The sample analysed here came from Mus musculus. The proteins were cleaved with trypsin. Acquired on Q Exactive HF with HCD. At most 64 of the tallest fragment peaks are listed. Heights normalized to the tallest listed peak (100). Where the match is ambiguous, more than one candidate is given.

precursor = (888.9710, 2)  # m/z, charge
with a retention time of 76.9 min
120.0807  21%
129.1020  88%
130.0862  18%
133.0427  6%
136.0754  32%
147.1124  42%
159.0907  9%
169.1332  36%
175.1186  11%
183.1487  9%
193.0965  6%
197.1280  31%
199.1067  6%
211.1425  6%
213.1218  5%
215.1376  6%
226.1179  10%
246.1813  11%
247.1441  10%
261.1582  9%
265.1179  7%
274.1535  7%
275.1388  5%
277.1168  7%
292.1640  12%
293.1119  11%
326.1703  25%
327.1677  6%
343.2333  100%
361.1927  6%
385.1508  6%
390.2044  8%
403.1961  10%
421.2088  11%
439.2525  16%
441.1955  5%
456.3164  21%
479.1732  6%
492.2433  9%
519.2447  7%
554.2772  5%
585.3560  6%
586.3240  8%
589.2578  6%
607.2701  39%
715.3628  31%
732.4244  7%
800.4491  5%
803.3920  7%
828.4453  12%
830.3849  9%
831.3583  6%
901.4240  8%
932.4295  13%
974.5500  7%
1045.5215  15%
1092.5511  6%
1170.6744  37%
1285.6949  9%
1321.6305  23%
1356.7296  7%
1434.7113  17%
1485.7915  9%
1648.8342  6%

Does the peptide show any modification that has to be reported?
Modifications to report: none.

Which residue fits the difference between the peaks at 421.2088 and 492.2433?
The spacing comes out at 71.0345. That corresponds to alanine (A), residue mass 71.0371.

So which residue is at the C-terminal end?
K, that is, lysine.

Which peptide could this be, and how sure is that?
- KYEADPVELFEIPVK (almost certain, 99%)

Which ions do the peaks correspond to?
147.1124 y1, 246.1813 y2, 343.2333 y3, 456.3164 y4, 585.3560 y5, 732.4244 y6, 974.5500 y8, 1170.6744 y10, 1285.6949 y11, 1356.7296 y12, 1485.7915 y13, 1648.8342 y14, 292.1640 b2, 421.2088 b3, 492.2433 b4, 607.2701 b5, 803.3920 b7, 932.4295 b8, 1045.5215 b9, 1321.6305 b11, 1434.7113 b12, 129.1020 y1-18, 130.0862 y1-17, 274.1535 b2-18, 275.1388 b2-17, 403.1961 b3-18, 589.2578 b5-18, 169.1332 PV-28 internal, 183.1487 IP-28 internal, 197.1280 PV internal, 211.1425 IP internal, 261.1582 LF internal, 265.1179 YE-28 internal, 277.1168 FE internal, 293.1119 YE internal, 326.1703 PVE internal, 439.2525 PVEL internal, 441.1955 DPVE internal, 479.1732 YEAD internal, 519.2447 ELFE internal, 586.3240 PVELF internal, 715.3628 PVELFE internal, 120.0807 imm F, 136.0754 imm Y